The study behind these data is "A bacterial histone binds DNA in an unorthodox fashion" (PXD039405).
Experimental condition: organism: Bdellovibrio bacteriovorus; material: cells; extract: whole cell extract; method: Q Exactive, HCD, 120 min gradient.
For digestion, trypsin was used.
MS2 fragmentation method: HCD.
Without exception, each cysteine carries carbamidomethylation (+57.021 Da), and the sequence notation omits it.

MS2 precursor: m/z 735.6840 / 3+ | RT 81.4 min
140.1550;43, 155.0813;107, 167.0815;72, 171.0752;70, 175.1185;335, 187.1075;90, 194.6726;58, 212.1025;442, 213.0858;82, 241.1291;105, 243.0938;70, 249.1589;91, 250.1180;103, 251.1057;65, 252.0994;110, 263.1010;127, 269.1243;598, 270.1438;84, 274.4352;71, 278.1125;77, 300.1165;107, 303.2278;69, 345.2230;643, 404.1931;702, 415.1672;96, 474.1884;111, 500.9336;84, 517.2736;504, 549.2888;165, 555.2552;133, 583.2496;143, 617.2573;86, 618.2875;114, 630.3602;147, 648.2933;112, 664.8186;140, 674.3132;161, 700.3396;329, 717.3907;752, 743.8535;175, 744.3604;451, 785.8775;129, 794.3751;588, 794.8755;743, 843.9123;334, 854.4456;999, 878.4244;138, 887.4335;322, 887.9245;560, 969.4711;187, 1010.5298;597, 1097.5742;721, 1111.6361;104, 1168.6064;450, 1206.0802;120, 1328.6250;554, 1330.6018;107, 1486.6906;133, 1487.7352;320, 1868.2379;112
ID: GPNYSVTSACASGVHSIGDAVR [99%]
Molecular formula: C91H145N29O33S
Calculated monoisotopic mass: 2204.0280 Da
Share of listed intensity explained: 70%
Backbone bonds with an ion: 17 of 21
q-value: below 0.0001
Neutral mass: 2204.030 Da
Ion assignments:
854.4456,y8
717.3907,y7
794.8755,y16 2+ 13C
1097.5742,y11
345.2230,y3
269.1243,b3
1010.5298,y10
794.3751,y16 2+
1328.6250,y13
517.2736,y5
1168.6064,y12
212.1025,int. PN
175.1185,y1
843.9123,y17 2+
700.3396,y14 2+
887.4335,y18 2+
743.8535,y15 2+
549.2888,y11 2+
630.3602,y6
664.8186,y13 2+
878.4244,y18-H2O 2+
1486.6906,y15
785.8775,y16-NH3 2+
618.2875,b6
252.0994,b3-NH3
155.0813,b2
241.1291,a3
250.1180,int. NY-CO
415.1672,b4-NH3
187.1075,int. SV
278.1125,int. NY